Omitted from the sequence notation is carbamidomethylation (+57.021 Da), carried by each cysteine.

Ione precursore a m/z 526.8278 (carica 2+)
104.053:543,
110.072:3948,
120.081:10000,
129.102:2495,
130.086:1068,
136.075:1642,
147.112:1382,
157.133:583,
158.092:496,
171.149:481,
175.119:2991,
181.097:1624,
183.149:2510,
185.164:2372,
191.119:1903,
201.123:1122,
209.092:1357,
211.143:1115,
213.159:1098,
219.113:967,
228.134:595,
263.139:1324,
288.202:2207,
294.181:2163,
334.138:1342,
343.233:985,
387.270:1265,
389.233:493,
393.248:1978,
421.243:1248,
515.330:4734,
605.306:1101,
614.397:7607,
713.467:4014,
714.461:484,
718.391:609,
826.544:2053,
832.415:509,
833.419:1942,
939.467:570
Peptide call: EPIVVQVLR (prob. 0.99)
Modifications: none; Elemental formula: C48H85N13O13; Precursor error: +2.0 ppm; Explained intensity: 36%; Observed mass: 1051.641 Da
Assignments: 614.397 = y5 | 515.330 = y4 | 713.467 = y6 | 175.119 = y1 | 288.202 = y2 | 826.544 = y7 | 209.092 = b2-H2O | 387.270 = y3 | 421.243 = b4-H2O | 158.092 = y1-NH3

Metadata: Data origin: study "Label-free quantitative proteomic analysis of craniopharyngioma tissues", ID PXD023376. This sample is of Homo sapiens origin. Label-free proteomic comparison of the two craniopharyngioma subtypes, adamantinomatous (ACP) and papillary (PCP), using frozen tumor tissue. Six ACP and six PCP tumors were each analysed by single-run LC-MS/MS to find subtype-associated protein changes. Sample details: material: tumor tissue; clinical group: adamantinomatous craniopharyngioma. Protein cleavage by trypsin. MS2 spectra: HCD, acquired on Q Exactive Plus.